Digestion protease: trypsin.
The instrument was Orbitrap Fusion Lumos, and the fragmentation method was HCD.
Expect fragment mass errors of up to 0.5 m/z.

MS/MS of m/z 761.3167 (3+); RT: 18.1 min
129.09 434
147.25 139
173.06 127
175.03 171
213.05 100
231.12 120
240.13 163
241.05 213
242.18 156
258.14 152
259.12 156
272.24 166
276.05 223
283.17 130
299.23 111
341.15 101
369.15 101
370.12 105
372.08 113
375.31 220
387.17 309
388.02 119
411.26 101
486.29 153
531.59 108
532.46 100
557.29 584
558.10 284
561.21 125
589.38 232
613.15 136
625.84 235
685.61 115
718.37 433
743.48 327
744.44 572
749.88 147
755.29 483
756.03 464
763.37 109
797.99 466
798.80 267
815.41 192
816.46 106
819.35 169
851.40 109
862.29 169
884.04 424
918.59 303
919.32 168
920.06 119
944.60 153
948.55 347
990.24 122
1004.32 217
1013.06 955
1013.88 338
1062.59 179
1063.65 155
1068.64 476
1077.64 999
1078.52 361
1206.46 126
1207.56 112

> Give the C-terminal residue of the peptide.
Residue: arginine (R).

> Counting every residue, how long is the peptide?
18 residues.

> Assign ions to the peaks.
y1 at 175.03, b2-18 at 240.13, b2-17 at 241.05, b2 at 258.14, b3-18 at 369.15, b3-17 at 370.12, y3 at 375.31, b3 at 387.17, y4-18 at 486.29, y9^2 at 561.21, y10^2 at 625.84, y13^2 at 819.35, y7 at 851.40, y14^2 at 884.04, y15^2 at 948.55, b16^2 at 990.24, y16^2 at 1013.06, y17^2 at 1077.64

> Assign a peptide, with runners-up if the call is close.
KEEEEEEEENRMSEEAER
How sure: 99%

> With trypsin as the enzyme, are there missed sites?
Cleavage was missed after K1 and R11, for a total of 2.